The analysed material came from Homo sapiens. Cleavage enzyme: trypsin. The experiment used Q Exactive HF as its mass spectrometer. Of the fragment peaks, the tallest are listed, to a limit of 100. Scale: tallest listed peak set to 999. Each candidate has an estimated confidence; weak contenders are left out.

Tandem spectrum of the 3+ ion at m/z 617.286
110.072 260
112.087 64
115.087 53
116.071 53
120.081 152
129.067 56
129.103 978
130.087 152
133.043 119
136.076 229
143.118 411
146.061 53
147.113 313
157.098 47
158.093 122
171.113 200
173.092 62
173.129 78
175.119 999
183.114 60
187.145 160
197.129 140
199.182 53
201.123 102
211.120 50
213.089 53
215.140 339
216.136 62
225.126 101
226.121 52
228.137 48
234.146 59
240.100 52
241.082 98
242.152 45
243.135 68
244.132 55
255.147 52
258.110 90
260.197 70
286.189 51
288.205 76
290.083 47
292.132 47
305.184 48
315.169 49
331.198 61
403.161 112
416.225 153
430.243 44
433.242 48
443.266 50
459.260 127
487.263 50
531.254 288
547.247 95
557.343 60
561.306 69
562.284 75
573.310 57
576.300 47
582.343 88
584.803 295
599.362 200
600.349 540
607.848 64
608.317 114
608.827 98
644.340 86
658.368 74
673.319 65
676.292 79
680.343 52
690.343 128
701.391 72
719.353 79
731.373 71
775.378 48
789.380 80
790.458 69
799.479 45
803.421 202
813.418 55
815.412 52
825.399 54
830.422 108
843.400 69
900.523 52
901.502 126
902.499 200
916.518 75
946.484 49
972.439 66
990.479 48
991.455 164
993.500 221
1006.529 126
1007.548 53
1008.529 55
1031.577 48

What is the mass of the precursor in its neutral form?
1848.836 Da, i.e. (m/z − 1.00728) × 3.

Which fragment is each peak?
175.119 -> y1 +R; 416.225 -> y4 +GSP; 531.254 -> y5 +N[+0.9840]; 644.340 -> y6 +L; 731.373 -> y7 +S; 825.399 -> y15^2; 226.121 -> b4^2; 680.343 -> b7 +TAG; 843.400 -> b8 +Y; 972.439 -> b9 +E; 158.093 -> y1-NH3; 255.147 -> y2-NH3; 173.092 -> a2; 815.412 -> a8; 292.132 -> int(AGY); 110.072 -> immonium H; 112.087 -> immonium R-NH3; 136.076 -> immonium Y

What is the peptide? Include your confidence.
* EALHTAGYEM[+15.9949]SLN[+0.9840]GSPR | 0.99

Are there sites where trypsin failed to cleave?
None.